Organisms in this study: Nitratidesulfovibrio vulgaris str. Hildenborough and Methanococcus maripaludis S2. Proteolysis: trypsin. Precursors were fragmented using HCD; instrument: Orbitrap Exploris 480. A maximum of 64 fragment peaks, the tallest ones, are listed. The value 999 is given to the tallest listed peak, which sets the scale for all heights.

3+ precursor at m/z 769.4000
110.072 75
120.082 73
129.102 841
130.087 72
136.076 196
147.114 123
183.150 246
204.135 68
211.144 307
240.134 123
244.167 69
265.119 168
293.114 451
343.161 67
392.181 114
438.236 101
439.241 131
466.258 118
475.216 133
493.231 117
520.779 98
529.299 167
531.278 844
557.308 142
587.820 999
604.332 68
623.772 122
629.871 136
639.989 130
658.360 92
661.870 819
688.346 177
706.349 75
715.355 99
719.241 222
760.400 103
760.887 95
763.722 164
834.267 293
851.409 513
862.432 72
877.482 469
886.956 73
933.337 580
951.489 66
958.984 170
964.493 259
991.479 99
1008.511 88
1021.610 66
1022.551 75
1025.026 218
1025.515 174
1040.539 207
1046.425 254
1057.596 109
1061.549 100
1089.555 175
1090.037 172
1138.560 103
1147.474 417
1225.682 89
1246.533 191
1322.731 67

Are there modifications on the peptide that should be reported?
No, there is none to report.

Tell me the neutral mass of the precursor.
M = (m/z − 1.00728) × 3 = 2305.178 Da.

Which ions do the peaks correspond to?
147.114 y1 +K; 204.135 y2 +G; 438.236 y4 +YA; 877.482 y8; 439.241 y8++; 1040.539 y9 +Y; 520.779 y9++; 658.360 y11++ +FK; 951.489 y16++; 1025.026 y17++ +F; 1089.555 y18++ +E; 862.432 b7; 991.479 b8 +E; 1138.560 b9 +F; 715.355 b11++ +KY; 129.102 y1-H2O; 130.087 y1-NH3; 240.134 b2-H2O; 706.349 b11-H2O++; 763.722 p-NH3+++; 120.082 imm. F; 136.076 imm. Y

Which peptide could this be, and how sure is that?
KEFESQIEFKYPVKDYAGK, very high, 99%

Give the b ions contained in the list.
b7, b8, b9 and b11.